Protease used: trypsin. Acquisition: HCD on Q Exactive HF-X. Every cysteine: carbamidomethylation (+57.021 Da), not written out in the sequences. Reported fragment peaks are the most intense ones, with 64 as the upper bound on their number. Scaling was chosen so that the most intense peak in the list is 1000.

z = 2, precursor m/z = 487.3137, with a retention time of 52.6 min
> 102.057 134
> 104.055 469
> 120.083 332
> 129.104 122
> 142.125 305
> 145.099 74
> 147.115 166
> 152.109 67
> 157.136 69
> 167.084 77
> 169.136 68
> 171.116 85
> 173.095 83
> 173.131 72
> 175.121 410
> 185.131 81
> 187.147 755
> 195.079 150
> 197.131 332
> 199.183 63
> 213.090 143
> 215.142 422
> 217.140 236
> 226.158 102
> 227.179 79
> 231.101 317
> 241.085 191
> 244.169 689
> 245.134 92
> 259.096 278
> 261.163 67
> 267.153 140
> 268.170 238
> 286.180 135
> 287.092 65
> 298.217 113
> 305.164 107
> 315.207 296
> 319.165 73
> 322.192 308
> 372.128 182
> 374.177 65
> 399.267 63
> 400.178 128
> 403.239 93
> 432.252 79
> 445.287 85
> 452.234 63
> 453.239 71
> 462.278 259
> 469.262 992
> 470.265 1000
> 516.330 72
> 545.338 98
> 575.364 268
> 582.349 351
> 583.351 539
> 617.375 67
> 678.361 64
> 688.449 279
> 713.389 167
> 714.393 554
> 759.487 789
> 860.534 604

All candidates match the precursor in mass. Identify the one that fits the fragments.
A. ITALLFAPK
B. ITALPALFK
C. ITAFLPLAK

Candidate A: ITALLFAPK.

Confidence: confident
Peak assignments:
- 120.08: imm F
- 129.10: y1-H2O
- 147.12: y1
- 187.15: a2
- 197.13: b2-H2O
- 215.14: b2
- 226.16: y2-H2O
- 244.17: y2
- 268.17: b3-H2O
- 286.18: b3
- 298.22: int(ALL)
- 315.21: y3
- 399.27: b4
- 445.29: int(ALLF)
- 462.28: y4
- 575.36: y5
- 688.45: y6
- 759.49: y7
- 860.53: y8